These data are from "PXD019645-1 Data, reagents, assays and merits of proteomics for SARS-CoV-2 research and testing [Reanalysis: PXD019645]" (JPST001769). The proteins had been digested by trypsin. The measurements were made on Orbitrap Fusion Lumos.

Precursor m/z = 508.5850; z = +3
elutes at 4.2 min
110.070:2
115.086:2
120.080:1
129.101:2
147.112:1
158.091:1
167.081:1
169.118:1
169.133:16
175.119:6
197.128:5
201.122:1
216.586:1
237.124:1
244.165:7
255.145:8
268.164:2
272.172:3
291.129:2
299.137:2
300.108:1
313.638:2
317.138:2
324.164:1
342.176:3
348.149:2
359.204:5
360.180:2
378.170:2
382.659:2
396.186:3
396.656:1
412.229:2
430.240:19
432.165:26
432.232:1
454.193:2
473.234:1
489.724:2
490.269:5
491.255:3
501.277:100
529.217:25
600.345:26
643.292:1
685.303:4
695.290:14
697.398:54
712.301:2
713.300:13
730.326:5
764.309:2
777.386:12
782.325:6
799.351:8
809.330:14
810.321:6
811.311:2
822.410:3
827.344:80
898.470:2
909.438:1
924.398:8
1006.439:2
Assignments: y1 at 175.119; y2 at 272.172; y3 at 359.204; y4 at 430.240; y5 at 501.277; y6 at 600.345; y7 at 697.398; y9 at 898.470; b2 at 317.138; b3 at 432.165; b3 2+ at 216.586; b4 at 529.217; b5 2+ at 313.638; b6 at 713.300; b7 at 827.344; b8 at 924.398; y1-NH3 at 158.091; y2-NH3 at 255.145; y3-NH3 at 342.176; y4-H2O at 412.229; b2-NH3 at 300.108; b6-H2O at 695.290; b6-H2O 2+ at 348.149; b7-H2O at 809.330; b7-NH3 at 810.321; b8-NH3 2+ at 454.193; b9-NH3 at 1006.439; a6 at 685.303; a7 at 799.351; int(PV-CO) at 169.133; int(PV) at 197.128; int(PVA) at 268.164; int(PSN) at 299.137; int(PPSN) at 396.186
Interpretation: C(+57.02)RDPPSNPVAASPR (99%)
Monoisotopic mass: 1522.7311 Da
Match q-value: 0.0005
Precursor neutral mass: 1522.733 Da